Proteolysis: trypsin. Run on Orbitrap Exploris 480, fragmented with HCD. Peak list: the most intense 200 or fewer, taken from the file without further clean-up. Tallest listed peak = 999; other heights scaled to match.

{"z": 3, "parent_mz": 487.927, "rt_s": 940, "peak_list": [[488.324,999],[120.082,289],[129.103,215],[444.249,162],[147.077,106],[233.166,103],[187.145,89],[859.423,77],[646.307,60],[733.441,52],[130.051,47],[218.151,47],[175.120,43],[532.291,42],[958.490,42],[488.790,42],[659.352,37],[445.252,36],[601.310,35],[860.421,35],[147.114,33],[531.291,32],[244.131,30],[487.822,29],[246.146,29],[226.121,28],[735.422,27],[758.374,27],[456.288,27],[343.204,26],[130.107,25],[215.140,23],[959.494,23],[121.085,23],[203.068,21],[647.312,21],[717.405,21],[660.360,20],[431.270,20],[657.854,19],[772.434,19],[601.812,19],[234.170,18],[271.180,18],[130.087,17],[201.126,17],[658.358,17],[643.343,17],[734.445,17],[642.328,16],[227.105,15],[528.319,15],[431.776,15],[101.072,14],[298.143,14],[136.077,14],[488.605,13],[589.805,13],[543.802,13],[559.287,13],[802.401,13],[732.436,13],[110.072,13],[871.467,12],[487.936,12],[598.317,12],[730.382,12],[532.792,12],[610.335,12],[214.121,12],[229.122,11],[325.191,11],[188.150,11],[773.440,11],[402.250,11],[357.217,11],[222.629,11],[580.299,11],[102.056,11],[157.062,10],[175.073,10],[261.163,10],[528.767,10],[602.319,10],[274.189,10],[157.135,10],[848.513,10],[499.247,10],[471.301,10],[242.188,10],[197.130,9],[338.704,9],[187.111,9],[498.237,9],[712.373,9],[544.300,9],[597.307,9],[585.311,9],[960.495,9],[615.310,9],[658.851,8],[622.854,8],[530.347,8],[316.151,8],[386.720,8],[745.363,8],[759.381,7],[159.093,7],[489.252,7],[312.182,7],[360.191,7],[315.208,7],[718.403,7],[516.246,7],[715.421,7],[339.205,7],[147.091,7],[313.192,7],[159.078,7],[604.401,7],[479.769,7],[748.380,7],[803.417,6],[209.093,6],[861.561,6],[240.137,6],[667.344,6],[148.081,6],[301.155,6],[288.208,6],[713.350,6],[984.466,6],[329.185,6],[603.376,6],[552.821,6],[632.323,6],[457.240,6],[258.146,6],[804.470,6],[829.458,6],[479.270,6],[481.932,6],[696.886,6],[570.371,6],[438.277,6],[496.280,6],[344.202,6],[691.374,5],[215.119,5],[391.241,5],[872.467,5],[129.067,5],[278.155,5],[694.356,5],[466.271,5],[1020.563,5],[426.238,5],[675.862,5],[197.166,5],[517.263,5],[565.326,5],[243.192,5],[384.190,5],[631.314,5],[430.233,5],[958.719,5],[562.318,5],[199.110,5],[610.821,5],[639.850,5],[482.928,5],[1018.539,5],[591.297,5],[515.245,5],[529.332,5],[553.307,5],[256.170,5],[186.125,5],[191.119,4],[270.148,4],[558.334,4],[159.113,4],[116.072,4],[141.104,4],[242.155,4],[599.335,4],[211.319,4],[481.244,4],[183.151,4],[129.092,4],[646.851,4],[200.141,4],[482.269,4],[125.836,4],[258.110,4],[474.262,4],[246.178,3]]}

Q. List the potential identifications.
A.
#1 FLDKVGGVSDPEAK | confident, 99%

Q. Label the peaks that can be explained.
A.
ion	m/z
imm. F	120.082
y1-H2O+	129.103
y4+	444.249
a2+	233.166
y9+	859.423
y6+	646.307
y2+	218.151
y10+	958.490
y4+ iso1	445.252
y12++	601.310
y9+ iso1	860.421
y1+	147.114
b4-NH3++	244.131
internal LDKV	456.288
y1-H2O+ iso1	130.107
y10+ iso1	959.494
imm. F iso1	121.085
internal SD	203.068
y6+ iso1	647.312
b7+	717.405
y13++	657.854
y12++ iso1	601.812
a2+ iso1	234.170
y1-NH3+	130.087
y2-NH3+	201.126
y13++ iso1	658.358
b6-NH3+	643.343
internal PE	227.105
internal PEA	298.143
y11++	543.802
y8+	802.401
internal VGG	214.121
internal LD	229.122
internal LDK	357.217
y4++	222.629
imm. E	102.056
internal SD-CO	175.073
b2+	261.163
y12++ iso2	602.319
internal VS	187.111
y11++ iso1	544.300
y10+ iso2	960.495
b7+ iso1	718.403
internal VGGV	313.192
internal PE-H2O	209.093
internal GGVS	301.155
y3-H2O+	329.185
precursor-H2O+++	481.932
y4-H2O+	426.238
internal PE-CO	199.110
b10+	1018.539
internal VS-CO	159.113
y2-H2O+	200.141
precursor-H2O+++ iso1	482.269
Probably mixed in: TIGSASVNVQ [z=2] - y1+ 147.077, b2+ 215.140, y2+ 246.146, y3+ 360.191, b5+ 430.233, b6+ 517.263, b8+ 730.382